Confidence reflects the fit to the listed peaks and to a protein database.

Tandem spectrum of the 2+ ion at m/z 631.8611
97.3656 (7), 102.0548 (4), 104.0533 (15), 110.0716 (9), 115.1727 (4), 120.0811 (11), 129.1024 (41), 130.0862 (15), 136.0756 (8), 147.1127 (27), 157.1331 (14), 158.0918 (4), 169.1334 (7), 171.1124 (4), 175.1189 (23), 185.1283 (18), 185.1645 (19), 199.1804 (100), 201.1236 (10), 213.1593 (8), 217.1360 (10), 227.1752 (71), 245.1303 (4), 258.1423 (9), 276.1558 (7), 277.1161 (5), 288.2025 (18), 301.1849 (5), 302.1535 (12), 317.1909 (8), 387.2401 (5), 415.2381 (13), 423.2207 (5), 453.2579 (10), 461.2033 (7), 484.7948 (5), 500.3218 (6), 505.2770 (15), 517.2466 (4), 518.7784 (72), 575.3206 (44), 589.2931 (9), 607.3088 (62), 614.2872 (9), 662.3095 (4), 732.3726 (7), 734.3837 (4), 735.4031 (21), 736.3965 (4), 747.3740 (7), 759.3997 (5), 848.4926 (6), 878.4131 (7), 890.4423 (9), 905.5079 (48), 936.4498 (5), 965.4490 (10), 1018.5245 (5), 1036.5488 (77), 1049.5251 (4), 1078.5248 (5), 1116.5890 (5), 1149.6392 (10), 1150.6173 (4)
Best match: ILMGLKPSFEK
Reliability: very high, 99%
Modified residues: none | Chemical formula: C59H99N13O15S | Precursor mass error: -2.2 ppm | Explained intensity: 72% | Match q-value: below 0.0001 | Species: Paracoccus denitrificans | Precursor neutral mass: 1261.708 Da | Stretches of unproven order: P7-S8
Peak assignments:
a2	199.1804
y9	1036.5488
y9 2+	518.7784
b2	227.1752
y5	607.3088
y8	905.5079
y10 2+	575.3206
y1-H2O	129.1024
y1	147.1127
y6	735.4031
y1-NH3	130.0862
Imm-M	104.0533
b4	415.2381
int LMG	302.1535
Imm-F	120.0811
int LM-CO	217.1360
y10	1149.6392
y8 2+	453.2579
y2-H2O	258.1423
y5-H2O	589.2931
int PSFE	461.2033
y2	276.1558
y7	848.4926
a4	387.2401
y3	423.2207
int FE	277.1161
Imm-E	102.0548
int LM	245.1303
int GL	171.1124

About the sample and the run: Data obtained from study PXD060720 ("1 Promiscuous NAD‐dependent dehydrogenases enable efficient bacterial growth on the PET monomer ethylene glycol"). The sample under study is from Paracoccus denitrificans SD1. The study asks which enzymes let Paracoccus denitrificans grow on the PET monomer ethylene glycol. Label-free whole-cell proteomics compared cells grown on ethylene glycol with cells grown on glyoxylate, and also profiled laboratory-evolved strains grown on ethylene glycol. The sample: material: cells. Protease for the digest: trypsin. Fragmentation by HCD; spectra measured on Orbitrap Exploris 480.